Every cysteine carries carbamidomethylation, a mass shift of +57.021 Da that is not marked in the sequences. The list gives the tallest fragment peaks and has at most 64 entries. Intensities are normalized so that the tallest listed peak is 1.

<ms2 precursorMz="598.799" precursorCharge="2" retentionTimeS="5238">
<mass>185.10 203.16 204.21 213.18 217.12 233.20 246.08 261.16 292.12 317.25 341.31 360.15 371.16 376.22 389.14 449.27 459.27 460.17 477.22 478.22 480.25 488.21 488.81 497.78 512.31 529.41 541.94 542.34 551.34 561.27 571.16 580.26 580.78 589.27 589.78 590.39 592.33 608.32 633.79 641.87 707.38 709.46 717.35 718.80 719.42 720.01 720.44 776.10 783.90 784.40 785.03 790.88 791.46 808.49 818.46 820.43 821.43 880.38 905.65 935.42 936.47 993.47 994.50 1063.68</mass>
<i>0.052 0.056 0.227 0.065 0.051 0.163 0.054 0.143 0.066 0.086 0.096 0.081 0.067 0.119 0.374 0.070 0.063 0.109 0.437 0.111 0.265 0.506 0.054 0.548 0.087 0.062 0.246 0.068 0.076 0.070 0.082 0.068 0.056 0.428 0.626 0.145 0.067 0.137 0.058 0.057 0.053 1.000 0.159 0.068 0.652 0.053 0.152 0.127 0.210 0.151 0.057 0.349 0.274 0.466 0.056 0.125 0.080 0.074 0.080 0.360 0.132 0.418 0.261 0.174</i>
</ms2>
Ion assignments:
* 204.21 = y2
* 317.25 = y3
* 480.25 = y4
* 608.32 = y5
* 709.46 = y6
* 808.49 = y7
* 994.50 = y8
* 497.78 = y8^2
* 203.16 = b2
* 389.14 = b3
* 488.21 = b4
* 589.27 = b5
* 717.35 = b6
* 880.38 = b7
* 993.47 = b8
* 791.46 = y7-NH3
* 488.81 = y8-H2O^2
* 185.10 = b2-H2O
* 371.16 = b3-H2O
* 460.17 = a4
* 561.27 = a5
* 589.78 = precursor-H2O^2
Proposed sequence: SDWVTQYIGK (99%)
Modifications: none
Formula: C55H81N13O17
Theoretical neutral mass: 1195.5873 Da
Intensity explained: 53%
Cleavages seen: 7 of 9
Protein: Uncharacterized protein (AB1Y20_017742, A0AB34JML9)
Location: 231-240

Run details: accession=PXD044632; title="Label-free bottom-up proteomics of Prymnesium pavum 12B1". Sampled organism(s): Prymnesium parvum. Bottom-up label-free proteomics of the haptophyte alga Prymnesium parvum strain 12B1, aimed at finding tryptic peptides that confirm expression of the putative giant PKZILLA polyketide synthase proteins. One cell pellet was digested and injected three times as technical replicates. Sample details: strain: 12B1; material: lyophilized cell pellet; extract: tryptic peptides (urea/SDS lysate). Proteins were cut into peptides with trypsin. Setup: Orbitrap Fusion, CID. Fragment masses are of low resolution, good to about 0.5 m/z.